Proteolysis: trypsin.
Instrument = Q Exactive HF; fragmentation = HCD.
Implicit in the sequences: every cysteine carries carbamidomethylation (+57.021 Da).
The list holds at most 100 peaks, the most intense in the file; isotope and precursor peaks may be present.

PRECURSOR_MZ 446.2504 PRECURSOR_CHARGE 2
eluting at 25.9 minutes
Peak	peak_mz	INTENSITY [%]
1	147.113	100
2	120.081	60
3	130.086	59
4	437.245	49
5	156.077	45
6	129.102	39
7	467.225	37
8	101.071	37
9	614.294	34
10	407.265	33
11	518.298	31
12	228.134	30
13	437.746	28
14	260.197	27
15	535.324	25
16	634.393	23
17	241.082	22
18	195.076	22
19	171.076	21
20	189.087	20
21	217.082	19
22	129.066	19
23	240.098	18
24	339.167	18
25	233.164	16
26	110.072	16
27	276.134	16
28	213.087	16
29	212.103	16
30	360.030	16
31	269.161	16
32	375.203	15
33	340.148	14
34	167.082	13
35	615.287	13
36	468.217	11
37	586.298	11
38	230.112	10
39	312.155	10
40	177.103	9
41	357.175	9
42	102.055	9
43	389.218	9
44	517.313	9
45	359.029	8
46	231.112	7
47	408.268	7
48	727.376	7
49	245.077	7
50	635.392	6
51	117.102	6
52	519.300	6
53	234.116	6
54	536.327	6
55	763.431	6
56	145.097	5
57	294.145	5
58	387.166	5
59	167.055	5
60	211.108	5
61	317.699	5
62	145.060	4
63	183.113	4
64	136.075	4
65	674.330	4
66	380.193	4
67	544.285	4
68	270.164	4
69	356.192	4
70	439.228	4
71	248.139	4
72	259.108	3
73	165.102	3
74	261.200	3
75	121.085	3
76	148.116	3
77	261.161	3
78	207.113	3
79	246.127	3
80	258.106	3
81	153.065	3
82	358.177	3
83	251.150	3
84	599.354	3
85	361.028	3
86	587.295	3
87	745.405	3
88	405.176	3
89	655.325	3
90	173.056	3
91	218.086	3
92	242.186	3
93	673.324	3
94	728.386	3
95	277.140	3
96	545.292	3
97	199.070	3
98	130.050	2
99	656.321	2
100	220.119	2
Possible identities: {"QEVQFIK": "almost certain, 99%"}
Chemical formula: C41H66N10O12; Explained intensity: 66%; Neutral mass: 890.486 Da; Order not shown by the fragments: none
Fragment annotation:
ion	m/z
a1+	101.07
imm(E)	102.06
imm(F)	120.08
imm(F) isotope	121.09
y1-H2O+	129.10
y1-NH3+	130.09
y1+	147.11
y1+ isotope	148.12
VQ internal	228.13
a2+	230.11
FI-CO internal	233.16
b2-H2O+	240.10
b2-NH3+	241.08
y2-H2O+	242.19
QF-CO internal	248.14
b2+	258.11
y2+	260.20
FI internal	261.16
y2+ isotope	261.20
QF internal	276.13
QF internal isotope	277.14
y5++	317.70
b3-H2O+	339.17
b3-NH3+	340.15
b3+	357.18
b3+ isotope	358.18
VQF internal	375.20
QFI internal	389.22
y3+	407.27
y3+ isotope	408.27
precursor-H2O++	437.25
precursor-H2O++ isotope	437.75
b4-H2O+	467.23
y4-H2O+	517.31
y4-NH3+	518.30
y4-NH3+ isotope	519.30
y4+	535.32
y4+ isotope	536.33
b5-H2O+	614.29
y5+	634.39
y5+ isotope	635.39
b6-H2O+	727.38
b6-H2O+ isotope	728.39
y6+	763.43